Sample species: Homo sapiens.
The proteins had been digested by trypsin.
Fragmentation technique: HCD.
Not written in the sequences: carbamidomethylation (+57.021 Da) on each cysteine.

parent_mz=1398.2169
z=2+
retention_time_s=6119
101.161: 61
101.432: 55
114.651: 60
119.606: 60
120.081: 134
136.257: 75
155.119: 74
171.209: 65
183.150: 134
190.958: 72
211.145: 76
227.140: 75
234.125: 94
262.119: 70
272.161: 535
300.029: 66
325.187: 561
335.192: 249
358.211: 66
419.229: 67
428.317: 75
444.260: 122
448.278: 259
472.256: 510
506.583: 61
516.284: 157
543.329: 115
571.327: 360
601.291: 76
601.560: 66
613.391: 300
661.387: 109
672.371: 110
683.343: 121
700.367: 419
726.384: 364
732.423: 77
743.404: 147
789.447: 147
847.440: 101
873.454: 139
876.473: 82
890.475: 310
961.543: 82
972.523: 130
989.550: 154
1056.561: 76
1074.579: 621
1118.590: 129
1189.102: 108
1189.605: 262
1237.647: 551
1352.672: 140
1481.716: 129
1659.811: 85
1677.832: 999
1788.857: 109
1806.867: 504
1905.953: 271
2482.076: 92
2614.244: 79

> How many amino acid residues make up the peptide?
The peptide has 26 residues.

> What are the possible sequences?
#1 TGIFPLNFVEPVEDYPTSGANVLSTK [99%]

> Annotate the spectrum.
335.192	y3
448.278	y4
661.387	y6
732.423	y7
789.447	y8
876.473	y9
1074.579	y11
1237.647	y12
1352.672	y13
1481.716	y14
1677.832	y16
1806.867	y17
1905.953	y18
1189.102	y22++
272.161	b3
419.229	b4
516.284	b5
743.404	b7
890.475	b8
989.550	b9
1118.590	b10
1056.561	y11-H2O
1659.811	y16-H2O
1788.857	y17-H2O
726.384	b7-NH3
873.454	b8-NH3
972.523	b9-NH3
183.150	internal-PL-CO
211.145	internal-PL
234.125	internal-NF-CO
262.119	internal-NF
325.187	internal-PLN
358.211	internal-IFP
472.256	internal-FPLN
571.327	internal-PLNFV
700.367	internal-PLNFVE
120.081	F immonium
1189.605	y22++ 13C

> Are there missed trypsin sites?
No missed cleavages.

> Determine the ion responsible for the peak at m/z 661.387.
The peak at m/z 661.387 comes from y6, that is, the last 6 residues (NVLSTK), charge 1+.

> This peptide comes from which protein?
SH3 domain-containing protein 19 (SH3D19, Q5HYK7), residues 617 to 642.

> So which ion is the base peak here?
What appears at m/z 1677.832 is y16, namely the last 16 residues (PVEDYPTSGANVLSTK), charge 1+.